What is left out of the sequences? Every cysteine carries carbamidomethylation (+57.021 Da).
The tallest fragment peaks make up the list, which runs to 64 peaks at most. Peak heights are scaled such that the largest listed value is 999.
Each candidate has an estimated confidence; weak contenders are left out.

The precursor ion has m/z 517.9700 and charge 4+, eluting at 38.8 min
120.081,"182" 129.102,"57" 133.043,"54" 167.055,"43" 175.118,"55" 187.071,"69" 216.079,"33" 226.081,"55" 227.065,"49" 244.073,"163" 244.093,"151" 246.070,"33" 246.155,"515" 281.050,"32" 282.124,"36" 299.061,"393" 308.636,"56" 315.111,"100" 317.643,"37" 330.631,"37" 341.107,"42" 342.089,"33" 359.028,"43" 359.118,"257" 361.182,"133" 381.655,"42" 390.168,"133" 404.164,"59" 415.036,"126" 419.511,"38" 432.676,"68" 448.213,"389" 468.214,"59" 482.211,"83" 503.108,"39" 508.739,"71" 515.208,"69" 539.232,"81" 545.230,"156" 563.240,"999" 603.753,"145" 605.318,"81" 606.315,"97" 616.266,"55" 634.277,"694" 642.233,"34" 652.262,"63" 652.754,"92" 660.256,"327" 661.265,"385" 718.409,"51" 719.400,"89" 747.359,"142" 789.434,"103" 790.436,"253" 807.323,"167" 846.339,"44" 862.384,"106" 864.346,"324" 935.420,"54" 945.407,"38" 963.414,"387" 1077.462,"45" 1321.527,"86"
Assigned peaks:
120.081 imm. F
175.118 y(1)
187.071 int. AD
226.081 int. NE-H2O
244.093 int. NE
246.155 y(2)
282.124 y(5)^2
308.636 y(6)-H2O^2
317.643 y(6)^2
330.631 b(6)^2
341.107 int. NED-H2O
359.118 int. NED
361.182 y(3)
404.164 b(7)^2
432.676 b(8)^2
448.213 y(4)
482.211 b(9)^2
539.232 b(10)^2
545.230 b(5)
563.240 y(5)
603.753 b(11)^2
616.266 y(6)-H2O
634.277 y(6)
652.262 b(12)-H2O^2
652.754 b(12)-NH3^2
660.256 b(6)
661.265 b(12)^2
747.359 y(7)
807.323 b(7)
846.339 b(8)-H2O
862.384 y(8)
864.346 b(8)
935.420 a(9)
945.407 b(9)-H2O
963.414 b(9)
1077.462 b(10)
1321.527 b(12)
Best hit: GDRSEDFGVNEDLADSDAR isolated at M+1
Match confidence: 90%
Mods: none
Matched intensity: 74%
Backbone bonds with an ion: 14 of 18
Protein match: Annexin A1 (ANXA1, P04083)
Residues: 186-204
Protein's organism: Homo sapiens
Precursor neutral mass: 2067.851 Da (M+1 peak)
Stretches of unproven order: G1-E5

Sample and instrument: The sample analysed here came from Homo sapiens. The protein sample was treated with trypsin for digestion. These are HCD spectra.